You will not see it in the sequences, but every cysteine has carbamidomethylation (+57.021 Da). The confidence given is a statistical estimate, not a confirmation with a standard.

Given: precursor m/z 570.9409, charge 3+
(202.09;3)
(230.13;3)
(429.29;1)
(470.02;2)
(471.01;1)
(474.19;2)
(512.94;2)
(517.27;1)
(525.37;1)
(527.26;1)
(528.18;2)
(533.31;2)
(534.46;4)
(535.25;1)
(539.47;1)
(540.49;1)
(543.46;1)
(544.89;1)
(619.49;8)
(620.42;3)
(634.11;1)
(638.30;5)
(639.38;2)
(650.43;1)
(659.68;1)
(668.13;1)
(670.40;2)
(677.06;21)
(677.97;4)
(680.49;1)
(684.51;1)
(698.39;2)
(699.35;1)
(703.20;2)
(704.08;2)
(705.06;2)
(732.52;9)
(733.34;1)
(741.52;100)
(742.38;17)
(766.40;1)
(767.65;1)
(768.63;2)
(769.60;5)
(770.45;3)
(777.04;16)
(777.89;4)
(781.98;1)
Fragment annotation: no ion series assigned
Best hit: no confident match

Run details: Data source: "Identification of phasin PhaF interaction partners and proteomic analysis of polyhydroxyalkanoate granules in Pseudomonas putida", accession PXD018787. The biological source of the sample is Pseudomonas putida KT2440. Recorded for this sample: strain: KT2440; material: soluble cell lysate, Ni-Sepharose eluate; treatment: His6-PhaF bait pull-down; medium: M63 nitrogen-limited minimal medium with 15 mM sodium octanoate; time: 24 hours; extract: Ni-Sepharose affinity elution. The digest was prepared with trypsin. Instrument and fragmentation method: LTQ Orbitrap Velos, CID. The fragment scans are low resolution (about ±0.5 m/z).